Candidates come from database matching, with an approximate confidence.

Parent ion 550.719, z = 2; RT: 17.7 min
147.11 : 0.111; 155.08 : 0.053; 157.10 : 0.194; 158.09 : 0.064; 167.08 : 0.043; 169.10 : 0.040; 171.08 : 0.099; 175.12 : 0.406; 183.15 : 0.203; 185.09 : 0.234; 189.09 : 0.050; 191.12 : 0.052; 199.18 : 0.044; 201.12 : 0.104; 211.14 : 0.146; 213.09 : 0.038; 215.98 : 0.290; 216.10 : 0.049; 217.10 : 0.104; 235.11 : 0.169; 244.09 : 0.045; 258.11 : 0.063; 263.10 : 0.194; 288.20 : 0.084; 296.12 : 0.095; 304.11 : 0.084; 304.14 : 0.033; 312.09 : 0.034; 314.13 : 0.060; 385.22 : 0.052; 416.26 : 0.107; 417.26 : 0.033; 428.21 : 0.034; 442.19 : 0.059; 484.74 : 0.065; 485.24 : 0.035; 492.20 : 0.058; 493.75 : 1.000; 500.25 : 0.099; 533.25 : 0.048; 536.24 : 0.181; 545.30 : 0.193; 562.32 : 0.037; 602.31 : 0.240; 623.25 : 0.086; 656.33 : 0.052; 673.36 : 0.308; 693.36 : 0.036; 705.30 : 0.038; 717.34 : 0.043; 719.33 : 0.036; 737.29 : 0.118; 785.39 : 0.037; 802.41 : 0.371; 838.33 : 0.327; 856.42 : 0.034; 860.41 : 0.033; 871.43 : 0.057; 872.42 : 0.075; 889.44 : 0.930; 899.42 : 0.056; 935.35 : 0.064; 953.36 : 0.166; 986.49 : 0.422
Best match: FDTNMRSDD (confidence 90%)
Formula: C43H65N13O19S
Monoisotopic mass: 1099.4240 Da
Cleavages seen: 5 of 8
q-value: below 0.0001
Neutral mass: 1099.423 Da
Interpreted peaks:
147.11 : 0.111 <?>; 155.08 : 0.053 <?>; 157.10 : 0.194 <?>; 158.09 : 0.064 <?>; 167.08 : 0.043 <?>; 169.10 : 0.040 <?>; 171.08 : 0.099 <?>; 175.12 : 0.406 <?>; 183.15 : 0.203 <?>; 185.09 : 0.234 <?>; 189.09 : 0.050 <?>; 191.12 : 0.052 <?>; 199.18 : 0.044 <?>; 201.12 : 0.104 <?>; 211.14 : 0.146 <?>; 213.09 : 0.038 <?>; 215.98 : 0.290 <?>; 216.10 : 0.049 <?>; 217.10 : 0.104 <?>; 235.11 : 0.169 <a2>; 244.09 : 0.045 <?>; 258.11 : 0.063 <?>; 263.10 : 0.194 <b2>; 288.20 : 0.084 <?>; 296.12 : 0.095 <?>; 304.11 : 0.084 <?>; 304.14 : 0.033 <?>; 312.09 : 0.034 <?>; 314.13 : 0.060 <?>; 385.22 : 0.052 <?>; 416.26 : 0.107 <?>; 417.26 : 0.033 <?>; 428.21 : 0.034 <?>; 442.19 : 0.059 <?>; 484.74 : 0.065 <?>; 485.24 : 0.035 <?>; 492.20 : 0.058 <y4>; 493.75 : 1.000 <?>; 500.25 : 0.099 <?>; 533.25 : 0.048 <?>; 536.24 : 0.181 <?>; 545.30 : 0.193 <?>; 562.32 : 0.037 <?>; 602.31 : 0.240 <?>; 623.25 : 0.086 <y5>; 656.33 : 0.052 <?>; 673.36 : 0.308 <?>; 693.36 : 0.036 <?>; 705.30 : 0.038 <?>; 717.34 : 0.043 <?>; 719.33 : 0.036 <?>; 737.29 : 0.118 <y6>; 785.39 : 0.037 <?>; 802.41 : 0.371 <?>; 838.33 : 0.327 <y7>; 856.42 : 0.034 <?>; 860.41 : 0.033 <?>; 871.43 : 0.057 <?>; 872.42 : 0.075 <?>; 889.44 : 0.930 <?>; 899.42 : 0.056 <?>; 935.35 : 0.064 <y8-H2O>; 953.36 : 0.166 <y8>; 986.49 : 0.422 <?>
Likely also present: IPSEQEQLR [z=2] - y1 175.12, b2 211.14, y2 288.20, y3 416.26, y4 545.30, y5 673.36, y6 802.41, y7 889.44, y8 986.49

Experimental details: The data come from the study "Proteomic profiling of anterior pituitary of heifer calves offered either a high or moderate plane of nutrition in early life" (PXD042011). The sample analysed here came from Bos taurus. The peptides result from digestion with trypsin. Which instrument and fragmentation? Q Exactive HF and HCD.